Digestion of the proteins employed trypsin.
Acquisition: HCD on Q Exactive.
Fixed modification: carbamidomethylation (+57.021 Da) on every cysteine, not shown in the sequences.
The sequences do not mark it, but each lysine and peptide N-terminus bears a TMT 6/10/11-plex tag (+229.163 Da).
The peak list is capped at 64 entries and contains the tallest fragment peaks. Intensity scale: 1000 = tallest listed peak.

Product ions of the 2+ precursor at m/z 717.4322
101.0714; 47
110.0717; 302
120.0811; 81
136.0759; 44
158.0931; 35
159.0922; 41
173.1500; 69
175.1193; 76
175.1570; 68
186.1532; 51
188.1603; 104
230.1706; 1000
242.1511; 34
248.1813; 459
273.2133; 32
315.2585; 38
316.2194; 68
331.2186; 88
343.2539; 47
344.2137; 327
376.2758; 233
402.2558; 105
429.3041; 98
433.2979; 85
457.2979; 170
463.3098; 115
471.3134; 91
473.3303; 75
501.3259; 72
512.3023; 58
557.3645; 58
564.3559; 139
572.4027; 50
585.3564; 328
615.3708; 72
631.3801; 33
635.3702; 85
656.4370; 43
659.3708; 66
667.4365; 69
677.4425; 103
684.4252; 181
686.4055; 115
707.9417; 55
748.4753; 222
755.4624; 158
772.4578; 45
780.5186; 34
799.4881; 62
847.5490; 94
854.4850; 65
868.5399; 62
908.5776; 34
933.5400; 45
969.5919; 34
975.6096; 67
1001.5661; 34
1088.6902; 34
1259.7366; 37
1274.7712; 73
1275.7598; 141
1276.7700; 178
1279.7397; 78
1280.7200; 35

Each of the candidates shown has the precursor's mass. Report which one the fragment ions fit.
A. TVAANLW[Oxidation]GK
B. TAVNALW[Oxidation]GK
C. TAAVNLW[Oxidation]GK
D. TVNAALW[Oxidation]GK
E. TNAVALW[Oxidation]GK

Pick B, TAVNALW[Oxidation]GK. Matched fragment ions of the b and y series: 9 for A, 11 for B, 8 for C, 8 for D and 8 for E.

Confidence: 90%
Annotation:
376.2758,y1
433.2979,y2
635.3702,y3
933.5400,y6
331.2186,b1
402.2558,b2
501.3259,b3
615.3708,b4
686.4055,b5
799.4881,b6
1001.5661,b7
473.3303,a3
159.0922,Imm-W
230.1706,tag ion